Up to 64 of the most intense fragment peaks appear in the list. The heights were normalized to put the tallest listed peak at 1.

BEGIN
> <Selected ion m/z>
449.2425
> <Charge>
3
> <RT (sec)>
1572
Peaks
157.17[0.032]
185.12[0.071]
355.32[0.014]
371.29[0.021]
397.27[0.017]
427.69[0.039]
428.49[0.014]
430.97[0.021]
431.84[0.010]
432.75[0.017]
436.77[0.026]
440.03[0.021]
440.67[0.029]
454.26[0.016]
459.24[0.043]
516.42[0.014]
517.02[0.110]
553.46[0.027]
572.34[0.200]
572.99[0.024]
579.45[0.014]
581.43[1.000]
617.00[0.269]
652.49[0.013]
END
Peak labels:
- a(2), 157.17
- b(2), 185.12
- y(8)^2, 430.97
- y(9)^2, 459.24
- y(10)^2, 517.02
- y(5), 553.46
- y(11)-H2O^2, 572.34
- y(11)^2, 581.43
- y(12)^2, 617.00
- y(6), 652.49
What it could be:
1) LAEDGAHVVVSSR(+6) (0.99)
Molecular formula: C50[13C]6H94N18O20; Theoretical neutral mass: 1344.7093 Da; Precursor mass error: -2.7 ppm; Matched intensity: 87%; Bond coverage: 7 of 12; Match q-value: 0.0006; Measured neutral mass: 1344.706 Da; Order not shown by the fragments: A6-H7, V9-R13

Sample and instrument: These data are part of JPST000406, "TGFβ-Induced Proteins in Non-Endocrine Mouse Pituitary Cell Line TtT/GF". The sample material stems from Mus musculus. Sample details: strain: TtT/GF; material: cultured cells; silac mix: vehicle (light) and TGFβ (heavy); fraction: fraction 8. Protease: trypsin. For these measurements the instrument was LTQ Orbitrap. Fragment tolerance: 0.5 m/z.